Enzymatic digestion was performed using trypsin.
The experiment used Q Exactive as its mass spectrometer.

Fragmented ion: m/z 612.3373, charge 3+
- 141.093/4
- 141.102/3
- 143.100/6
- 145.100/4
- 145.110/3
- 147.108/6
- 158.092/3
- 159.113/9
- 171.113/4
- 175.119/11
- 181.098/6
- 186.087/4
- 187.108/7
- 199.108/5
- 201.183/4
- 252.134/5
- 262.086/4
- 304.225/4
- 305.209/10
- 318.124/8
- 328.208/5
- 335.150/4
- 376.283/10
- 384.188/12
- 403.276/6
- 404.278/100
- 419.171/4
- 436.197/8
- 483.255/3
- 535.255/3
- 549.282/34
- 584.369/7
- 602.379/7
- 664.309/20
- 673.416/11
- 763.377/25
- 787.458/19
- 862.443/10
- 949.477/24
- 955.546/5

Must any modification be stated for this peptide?
Yes, it carries an iTRAQ 8-plex tag on the N-terminus and carbamidomethylation on C13.

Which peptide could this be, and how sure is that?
{"[iTRAQ8plex]-VPTANVSVVDLTC[Carbamidomethyl]R": 0.99}

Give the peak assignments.
175.119 = y1; 335.150 = y2; 436.197 = y3; 549.282 = y4; 664.309 = y5; 763.377 = y6; 862.443 = y7; 949.477 = y8; 404.278 = b1; 602.379 = b3; 673.416 = b4; 787.458 = b5; 158.092 = y1-NH3; 318.124 = y2-NH3; 419.171 = y3-NH3; 584.369 = b3-H2O; 955.546 = b7-H2O; 376.283 = a1; 159.113 = int. VS-CO; 171.113 = int. PT-CO; 181.098 = int. PT-H2O; 186.087 = int. AN; 187.108 = int. VS; 199.108 = int. PT; 262.086 = int. TC[Carbamidomethyl]; 384.188 = int. PTAN; 483.255 = int. PTANV